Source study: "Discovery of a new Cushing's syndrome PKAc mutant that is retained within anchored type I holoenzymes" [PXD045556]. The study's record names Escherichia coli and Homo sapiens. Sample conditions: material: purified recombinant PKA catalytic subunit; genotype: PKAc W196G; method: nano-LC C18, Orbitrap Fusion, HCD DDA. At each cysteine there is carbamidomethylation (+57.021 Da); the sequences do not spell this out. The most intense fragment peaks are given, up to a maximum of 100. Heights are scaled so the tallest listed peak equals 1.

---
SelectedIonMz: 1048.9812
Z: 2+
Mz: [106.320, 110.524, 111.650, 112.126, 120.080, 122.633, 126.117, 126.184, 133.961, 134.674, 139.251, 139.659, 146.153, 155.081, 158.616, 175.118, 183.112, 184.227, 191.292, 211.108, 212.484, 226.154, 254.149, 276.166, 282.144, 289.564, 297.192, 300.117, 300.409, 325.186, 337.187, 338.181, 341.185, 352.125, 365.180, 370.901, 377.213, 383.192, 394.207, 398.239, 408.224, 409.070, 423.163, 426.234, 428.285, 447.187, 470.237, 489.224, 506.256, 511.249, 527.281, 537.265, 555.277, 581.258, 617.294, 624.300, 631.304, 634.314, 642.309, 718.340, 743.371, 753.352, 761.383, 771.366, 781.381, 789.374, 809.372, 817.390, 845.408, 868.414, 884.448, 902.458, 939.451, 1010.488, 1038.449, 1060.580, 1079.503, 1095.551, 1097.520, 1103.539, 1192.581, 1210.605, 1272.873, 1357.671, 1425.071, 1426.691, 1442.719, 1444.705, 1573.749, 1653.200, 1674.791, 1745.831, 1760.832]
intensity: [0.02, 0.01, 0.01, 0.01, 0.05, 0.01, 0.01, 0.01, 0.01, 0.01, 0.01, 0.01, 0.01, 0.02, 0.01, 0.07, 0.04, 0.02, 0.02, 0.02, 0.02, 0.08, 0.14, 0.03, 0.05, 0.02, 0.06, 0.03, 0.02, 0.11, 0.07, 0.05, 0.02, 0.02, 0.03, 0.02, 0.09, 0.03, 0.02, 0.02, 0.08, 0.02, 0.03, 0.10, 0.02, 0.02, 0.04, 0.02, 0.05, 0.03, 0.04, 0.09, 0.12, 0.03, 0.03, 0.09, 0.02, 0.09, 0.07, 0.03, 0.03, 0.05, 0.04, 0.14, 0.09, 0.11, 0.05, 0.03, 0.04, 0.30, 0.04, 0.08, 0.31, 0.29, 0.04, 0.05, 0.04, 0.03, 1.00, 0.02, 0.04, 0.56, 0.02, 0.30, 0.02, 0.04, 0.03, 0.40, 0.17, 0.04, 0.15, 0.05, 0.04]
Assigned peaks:
1097.520 y10
1210.605 y11
1444.705 y13
939.451 y8
868.414 y7
1357.671 y12
1010.488 y9
1573.749 y14
1674.791 y15
254.149 b3-H3PO4
555.277 b6-H3PO4
325.186 b4-H3PO4
789.374 b8-H3PO4
426.234 b5-H3PO4
377.213 y3
634.314 y5
781.381 y6
902.458 b9-H3PO4
175.118 y1
642.309 b7-H3PO4
506.256 y4
1745.831 y16
120.080 imm. F
1426.691 y13-H2O
1079.503 y10-H2O
423.163 b4
276.166 y2
489.224 y4-NH3
352.125 b3
Top candidate: AS(ph)LATESFISAASFQETTR
Assignment confidence: very strong, 99%
Mods: phosphorylation on S2
Mass error: +0.7 ppm
Intensity explained: 70%
Precursor neutral mass: 2095.948 Da